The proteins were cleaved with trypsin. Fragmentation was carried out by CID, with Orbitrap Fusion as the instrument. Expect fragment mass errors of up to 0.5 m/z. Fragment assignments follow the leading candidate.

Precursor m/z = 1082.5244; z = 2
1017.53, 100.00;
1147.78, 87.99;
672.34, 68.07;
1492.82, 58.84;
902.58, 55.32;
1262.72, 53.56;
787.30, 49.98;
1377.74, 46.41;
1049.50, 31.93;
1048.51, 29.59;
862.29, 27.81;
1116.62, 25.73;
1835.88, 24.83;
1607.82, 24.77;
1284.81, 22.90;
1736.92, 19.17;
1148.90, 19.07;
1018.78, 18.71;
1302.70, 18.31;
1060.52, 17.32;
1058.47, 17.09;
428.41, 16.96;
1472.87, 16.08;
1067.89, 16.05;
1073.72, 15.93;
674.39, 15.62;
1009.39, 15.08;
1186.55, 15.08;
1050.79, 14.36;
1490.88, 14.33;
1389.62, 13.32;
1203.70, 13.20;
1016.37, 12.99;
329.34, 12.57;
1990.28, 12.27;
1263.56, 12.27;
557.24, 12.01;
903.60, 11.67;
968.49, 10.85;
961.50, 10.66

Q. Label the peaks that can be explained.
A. 674.39 y6 | 961.50 y9 +VST | 1048.51 y10 +S | 1147.78 y11 +V | 1262.72 y12 +D | 1377.74 y13 +D | 1492.82 y14 +D | 1607.82 y15 +D | 1736.92 y16 +E | 1835.88 y17 +V | 329.34 b1 +(+229.16)-V | 428.41 b2 +V | 672.34 b4 +ED | 787.30 b5 +D | 902.58 b6 +D | 1017.53 b7 +D | 1116.62 b8 +V | 1203.70 b9 +S | 1302.70 b10 +V | 1389.62 b11 +S | 1490.88 b12 +T | 1284.81 b10-H2O | 1472.87 b12-H2O | 1073.72 prec-H2O^2 | 903.60 b6+i | 1148.90 y11+i | 1263.56 y12+i

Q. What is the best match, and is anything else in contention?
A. (+229.16)-VVEDDDDVSVSTPSTVDR
Confidence: very high